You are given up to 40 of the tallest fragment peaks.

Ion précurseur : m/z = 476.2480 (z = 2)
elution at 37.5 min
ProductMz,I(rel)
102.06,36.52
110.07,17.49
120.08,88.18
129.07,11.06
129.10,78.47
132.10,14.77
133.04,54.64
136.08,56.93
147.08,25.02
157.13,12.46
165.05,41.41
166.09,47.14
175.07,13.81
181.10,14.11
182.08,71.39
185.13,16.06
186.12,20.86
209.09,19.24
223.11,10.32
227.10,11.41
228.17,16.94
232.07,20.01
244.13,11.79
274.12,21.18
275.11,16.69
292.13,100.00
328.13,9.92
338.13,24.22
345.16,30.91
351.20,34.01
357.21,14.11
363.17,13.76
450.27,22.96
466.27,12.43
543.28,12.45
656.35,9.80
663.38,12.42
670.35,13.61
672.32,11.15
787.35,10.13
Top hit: SSNGGVVKGF (confidence 0.99)
PTMs: none
Formula: C41H66N12O14
Precursor error: -0.7 ppm
Matched intensity: 24%
Bonds covered: 6 of 9
Protein match: Polypyrimidine tract-binding protein 1 (PTBP1, P26599)
Position in protein: 501-510
Organism: Homo sapiens
Precursor neutral mass: 950.481 Da
Residues the ladder does not order: G4-V6
Explained peaks:
120.08	Imm-F
147.08	a2
166.09	y1
175.07	b2
223.11	y2
328.13	b4-H2O
351.20	y3
450.27	y4
663.38	y7

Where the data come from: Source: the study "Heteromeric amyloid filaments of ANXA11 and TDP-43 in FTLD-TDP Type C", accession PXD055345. The sample comes from Homo sapiens. Sample conditions: material: prefrontal cortex, sarkosyl-insoluble filament extract; clinical group: FTLD-TDP type C; extract: sarkosyl-insoluble, chymotrypsin digest; fraction: 1. Digestion of the proteins employed chymotrypsin. For these measurements the instrument was Q Exactive Plus and fragmentation was done by HCD.